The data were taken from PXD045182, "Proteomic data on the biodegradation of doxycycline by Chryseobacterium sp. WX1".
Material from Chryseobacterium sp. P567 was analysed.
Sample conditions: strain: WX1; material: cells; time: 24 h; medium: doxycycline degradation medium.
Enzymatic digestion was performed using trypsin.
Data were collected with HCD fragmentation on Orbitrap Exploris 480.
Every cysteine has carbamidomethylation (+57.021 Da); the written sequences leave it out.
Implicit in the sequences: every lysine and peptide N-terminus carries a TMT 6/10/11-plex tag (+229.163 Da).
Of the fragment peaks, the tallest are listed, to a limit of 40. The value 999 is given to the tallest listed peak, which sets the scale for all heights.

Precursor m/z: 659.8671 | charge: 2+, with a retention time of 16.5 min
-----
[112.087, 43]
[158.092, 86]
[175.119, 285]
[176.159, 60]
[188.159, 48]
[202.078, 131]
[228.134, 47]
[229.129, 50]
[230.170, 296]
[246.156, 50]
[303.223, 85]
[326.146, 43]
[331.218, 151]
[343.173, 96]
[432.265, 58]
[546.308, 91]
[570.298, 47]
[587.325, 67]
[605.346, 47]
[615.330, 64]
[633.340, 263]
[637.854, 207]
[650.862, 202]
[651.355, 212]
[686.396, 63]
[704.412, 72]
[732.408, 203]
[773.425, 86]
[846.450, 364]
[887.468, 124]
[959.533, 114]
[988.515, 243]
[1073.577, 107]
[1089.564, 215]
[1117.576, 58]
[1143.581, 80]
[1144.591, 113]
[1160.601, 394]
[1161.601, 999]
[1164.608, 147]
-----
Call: TTNSVNLNAR [confident]
PTMs: only the fixed ones
Elemental formula: C51[13C]4H96N17[15N]O19
Precursor error: -0.5 ppm
Intensity explained: 59%
Bonds covered: 9 of 9
Measured neutral mass: 1317.720 Da
Peak labels: 175.119 -> y1, 246.156 -> y2, 587.325 -> y5, 686.396 -> y6, 773.425 -> y7, 887.468 -> y8, 988.515 -> y9, 331.218 -> b1, 432.265 -> b2, 546.308 -> b3, 633.340 -> b4, 732.408 -> b5, 846.450 -> b6, 959.533 -> b7, 1073.577 -> b8, 158.092 -> y1-NH3, 229.129 -> y2-NH3, 343.173 -> y3-NH3, 570.298 -> y5-NH3, 615.330 -> b4-H2O, 303.223 -> a1, 605.346 -> a4, 704.412 -> a5, 650.862 -> prec-H2O++, 651.355 -> prec-NH3++, 228.134 -> int NL, 112.087 -> Imm-R-NH3, 230.170 -> tag ion